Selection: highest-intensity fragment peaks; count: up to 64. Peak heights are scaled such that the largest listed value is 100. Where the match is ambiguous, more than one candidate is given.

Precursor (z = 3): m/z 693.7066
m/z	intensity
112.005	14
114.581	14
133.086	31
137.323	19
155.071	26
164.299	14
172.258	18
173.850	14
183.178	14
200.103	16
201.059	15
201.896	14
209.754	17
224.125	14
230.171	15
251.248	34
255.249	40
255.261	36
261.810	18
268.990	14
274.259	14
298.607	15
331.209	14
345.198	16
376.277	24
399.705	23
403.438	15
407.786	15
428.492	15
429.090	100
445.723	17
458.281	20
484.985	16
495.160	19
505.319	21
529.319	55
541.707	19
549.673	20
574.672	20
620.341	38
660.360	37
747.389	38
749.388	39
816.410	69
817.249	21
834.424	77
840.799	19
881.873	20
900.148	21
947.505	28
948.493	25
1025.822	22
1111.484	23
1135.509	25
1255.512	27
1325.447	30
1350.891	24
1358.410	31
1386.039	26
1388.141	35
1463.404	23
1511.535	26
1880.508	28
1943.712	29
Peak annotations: tag ion 230.171, b_1 345.198, y_1 376.277, b_2 458.281, y_2 505.319, b_3 529.319, y_3 620.341, b_4 660.360, b_5 747.389, y_4 749.388, b_6-H2O 816.410, b_6 834.424, b_7 947.505
Putative peptide: (tmt)-DIAMSSLAQAIEDEK(tmt) (99%)
PTMs: a TMT 6/10/11-plex tag on the N-terminus and a TMT 6/10/11-plex tag on K15; Elemental formula: C83[13C]8H153N19[15N]2O31S; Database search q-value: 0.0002; Source protein: ATP synthase subunit b (A0A3Q2CIH7); Residues: 136-150; Organism: Cyprinodon variegatus; Neutral mass: 2078.098 Da; Stretches of unproven order: A8-I11

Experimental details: Sample source (organism): Cyprinodon variegatus. The sample: run type: fraction series; material: liver; sex: male; TMT mix: 5 ethinyl estradiol 100 ng/L pools and 5 solvent control (DMSO) pools; time: 7 days exposure. The digesting enzyme was trypsin. Mass spectrometer used: LTQ Orbitrap Elite.